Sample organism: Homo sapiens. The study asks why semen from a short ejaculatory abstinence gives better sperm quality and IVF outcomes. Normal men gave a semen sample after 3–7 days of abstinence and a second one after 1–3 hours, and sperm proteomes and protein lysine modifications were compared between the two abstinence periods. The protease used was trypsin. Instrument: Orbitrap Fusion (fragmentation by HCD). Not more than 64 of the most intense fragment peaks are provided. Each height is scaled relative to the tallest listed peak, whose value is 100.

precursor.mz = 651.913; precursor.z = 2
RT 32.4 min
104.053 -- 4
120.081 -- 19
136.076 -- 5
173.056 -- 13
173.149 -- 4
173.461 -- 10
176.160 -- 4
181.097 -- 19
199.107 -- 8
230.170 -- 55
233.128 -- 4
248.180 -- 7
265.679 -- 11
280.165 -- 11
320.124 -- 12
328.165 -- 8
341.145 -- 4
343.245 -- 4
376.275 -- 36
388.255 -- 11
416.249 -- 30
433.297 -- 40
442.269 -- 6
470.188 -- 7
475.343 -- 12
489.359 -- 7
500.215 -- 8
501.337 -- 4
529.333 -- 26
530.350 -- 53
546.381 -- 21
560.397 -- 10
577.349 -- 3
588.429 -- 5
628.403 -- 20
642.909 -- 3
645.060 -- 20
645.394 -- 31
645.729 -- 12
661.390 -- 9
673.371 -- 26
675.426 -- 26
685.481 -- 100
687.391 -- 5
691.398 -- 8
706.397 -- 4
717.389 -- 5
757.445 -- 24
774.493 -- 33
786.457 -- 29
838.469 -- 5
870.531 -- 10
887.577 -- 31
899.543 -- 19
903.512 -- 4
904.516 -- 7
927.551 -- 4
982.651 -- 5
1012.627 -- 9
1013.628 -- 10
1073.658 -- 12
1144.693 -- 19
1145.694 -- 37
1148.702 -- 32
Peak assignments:
230.170  cleaved tag
376.275  y(1)
388.255  a(1)
416.249  b(1)
433.297  y(2)
501.337  a(2)
529.333  b(2)
546.381  y(3)
628.403  b(3)
642.909  precursor-H2O++
675.426  y(4)
757.445  b(4)
774.493  y(5)
870.531  b(5)
887.577  y(6)
927.551  b(6)
Peptide call: (+229.16)-WLVELGK(+229.16) (prob. 99%)
Modifications: a TMT 6/10/11-plex tag on the N-terminus and a TMT 6/10/11-plex tag on K7; Calculated mass: 1301.8113 Da; Matched intensity: 36%; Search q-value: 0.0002; Protein: Schlafen-like protein 1 (SLFNL1, Q499Z3); Position in protein: 369-375; Observed mass: 1301.811 Da